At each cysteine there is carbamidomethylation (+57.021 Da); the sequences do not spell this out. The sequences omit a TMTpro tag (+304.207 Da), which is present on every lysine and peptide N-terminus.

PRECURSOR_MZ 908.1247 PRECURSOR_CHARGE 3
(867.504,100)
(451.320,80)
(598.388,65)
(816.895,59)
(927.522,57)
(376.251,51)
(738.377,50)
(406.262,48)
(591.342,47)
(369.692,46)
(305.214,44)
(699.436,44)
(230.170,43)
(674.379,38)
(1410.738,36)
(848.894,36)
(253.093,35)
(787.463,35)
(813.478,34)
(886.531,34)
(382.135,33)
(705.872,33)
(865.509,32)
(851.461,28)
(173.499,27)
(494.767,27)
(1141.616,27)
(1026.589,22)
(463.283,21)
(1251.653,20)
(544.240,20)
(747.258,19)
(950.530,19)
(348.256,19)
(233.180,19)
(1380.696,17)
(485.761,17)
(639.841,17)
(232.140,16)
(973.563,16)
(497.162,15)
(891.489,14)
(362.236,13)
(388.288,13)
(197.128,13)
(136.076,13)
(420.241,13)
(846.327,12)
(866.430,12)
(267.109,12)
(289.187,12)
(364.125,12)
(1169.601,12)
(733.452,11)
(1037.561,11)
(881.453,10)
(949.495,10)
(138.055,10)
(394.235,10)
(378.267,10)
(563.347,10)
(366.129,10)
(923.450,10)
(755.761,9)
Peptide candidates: {"ASQM[+15.9949]IVSYDEHDVNNTFK": "very strong, 99%"}
Chemical formula: C106[13C]14H186N26[15N]4O39S
Monoisotopic mass: 2721.3565 Da
Mass error: -1.6 ppm
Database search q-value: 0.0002
Protein: RAP1 GTPase activating protein 2 (Rap1gap2, A0A8I6AMZ1)
Neutral mass: 2721.352 Da
Ions assigned: y1 = 451.320 | y2 = 598.388 | y3 = 699.436 | y4 = 813.478 | y5 = 927.522 | y6 = 1026.589 | y7 = 1141.616 | y8++ = 639.841 | b1 = 376.251 | b2 = 463.283 | b3 = 591.342 | b4 = 738.377 | b5 = 851.461 | b6 = 950.530 | b7 = 1037.561 | b12++ = 848.894 | b4-CH4SO = 674.379 | b5-CH4SO = 787.463 | b6-CH4SO = 886.531 | b7-CH4SO = 973.563 | b9-CH4SO = 1251.653 | b10-CH4SO = 1380.696 | a1 = 348.256 | a3 = 563.347 | int. DEH-H2O = 364.125 | int. SYD = 366.129 | int. DEH = 382.135 | int. DEHD = 497.162 | Imm-Y = 136.076 | whole tag = 305.214

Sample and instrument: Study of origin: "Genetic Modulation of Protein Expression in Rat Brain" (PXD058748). Sample from Rattus norvegicus. The sample: material: whole brain. Proteolytic enzyme: trypsin. Instrument = Orbitrap Fusion; fragmentation = HCD.